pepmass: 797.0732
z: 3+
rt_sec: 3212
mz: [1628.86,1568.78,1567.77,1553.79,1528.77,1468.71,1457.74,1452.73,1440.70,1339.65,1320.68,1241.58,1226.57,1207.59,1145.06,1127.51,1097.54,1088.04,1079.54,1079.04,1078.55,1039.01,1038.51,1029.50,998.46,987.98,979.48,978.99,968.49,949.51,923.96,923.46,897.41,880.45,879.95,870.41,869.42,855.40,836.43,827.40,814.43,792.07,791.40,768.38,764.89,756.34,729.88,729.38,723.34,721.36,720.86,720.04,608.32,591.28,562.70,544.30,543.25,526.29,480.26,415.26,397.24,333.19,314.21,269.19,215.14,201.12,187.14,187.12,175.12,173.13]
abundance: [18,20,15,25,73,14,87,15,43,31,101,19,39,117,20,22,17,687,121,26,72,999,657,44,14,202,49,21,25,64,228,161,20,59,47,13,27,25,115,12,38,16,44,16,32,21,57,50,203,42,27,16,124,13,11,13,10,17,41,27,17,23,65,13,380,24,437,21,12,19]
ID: TLVTESMVAHLEELIDQFSAR, probability 99%
Mods: none
Share of listed intensity explained: 90%
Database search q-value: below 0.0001
Protein: Corrinoid adenosyltransferase (yvqK, A0A0D8FY76)
Residues: 85-105
Taxon: Ferrimicrobium acidiphilum
Precursor neutral mass: 2388.198 Da
Residues the ladder does not order: T1-L2, S19-A20
Annotation:
175.12  y1 +R
333.19  y3 +SA
480.26  y4 +F
608.32  y5 +Q
723.34  y6 +D
836.43  y7 +I
949.51  y8 +L
1078.55  y9 +E
1207.59  y10 +E
1320.68  y11 +L
1457.74  y12 +H
729.38  y12^2
1528.77  y13 +A
764.89  y13^2
814.43  y14^2 +V
879.95  y15^2 +M
923.46  y16^2 +S
987.98  y17^2 +E
1038.51  y18^2 +T
1088.04  y19^2 +V
215.14  b2 +TL
314.21  b3 +V
415.26  b4 +T
544.30  b5 +E
1440.70  b13
720.86  b13^2
1553.79  b14 +L
591.28  y5-NH3
978.99  y17-H2O^2
1029.50  y18-H2O^2
1079.04  y19-H2O^2
397.24  b4-H2O
526.29  b5-H2O
187.14  a2
791.40  p-NH3^3
173.13  VT-CO internal
201.12  VT internal
721.36  b13^2 M+1
729.88  y12^2 M+1
880.45  y15^2 M+1
923.96  y16^2 M+1
979.48  y17-H2O^2 M+1
1039.01  y18^2 M+1

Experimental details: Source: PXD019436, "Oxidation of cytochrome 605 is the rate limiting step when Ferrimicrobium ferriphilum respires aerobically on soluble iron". The sample was prepared from Ferrimicrobium acidiphilum DSM 19497. Sample conditions: strain: DSM 19497; material: cells. Digestion of the proteins employed trypsin. The instrument in this experiment was Orbitrap Fusion; ions were fragmented by HCD.